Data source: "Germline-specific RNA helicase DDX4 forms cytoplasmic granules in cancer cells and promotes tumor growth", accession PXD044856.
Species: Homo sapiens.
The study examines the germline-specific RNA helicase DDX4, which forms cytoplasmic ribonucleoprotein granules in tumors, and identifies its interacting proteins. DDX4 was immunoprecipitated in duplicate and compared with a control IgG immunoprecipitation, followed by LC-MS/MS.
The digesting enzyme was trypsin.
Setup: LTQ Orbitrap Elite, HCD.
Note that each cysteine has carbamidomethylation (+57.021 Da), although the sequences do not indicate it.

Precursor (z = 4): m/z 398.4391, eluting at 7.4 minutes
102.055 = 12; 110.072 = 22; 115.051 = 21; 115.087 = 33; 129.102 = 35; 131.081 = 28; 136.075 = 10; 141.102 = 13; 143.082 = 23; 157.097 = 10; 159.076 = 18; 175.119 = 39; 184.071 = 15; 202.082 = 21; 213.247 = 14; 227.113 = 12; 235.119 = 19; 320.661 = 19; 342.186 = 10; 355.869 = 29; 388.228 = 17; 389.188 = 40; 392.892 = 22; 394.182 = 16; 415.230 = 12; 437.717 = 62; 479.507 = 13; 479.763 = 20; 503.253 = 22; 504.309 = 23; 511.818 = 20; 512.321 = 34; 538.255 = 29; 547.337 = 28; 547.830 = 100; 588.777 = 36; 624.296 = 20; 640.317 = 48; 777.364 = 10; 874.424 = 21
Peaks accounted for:
ion	m/z
y7^2+	437.717
y5	640.317
y6^2+	389.188
y1	175.119
y10^2+	588.777
int AA-CO	115.087
y9^2+	538.255
int SA-CO	131.081
int AA	143.082
y4	503.253
Imm-H	110.072
y7	874.424
b2	115.051
b3	202.082
y11^2+	624.296
int PH	235.119
y5^2+	320.661
int SA	159.076
y3	388.228
precursor-NH3^4+	394.182
b3-H2O	184.071
y6	777.364
Best hit: GGSAAATSNPHHDNVR
Certainty: 99%
Formula: C63H99N25O24
Explained intensity: 58%
Measured neutral mass: 1589.727 Da
Residues whose order the peaks leave open: S8-N9, N14-V15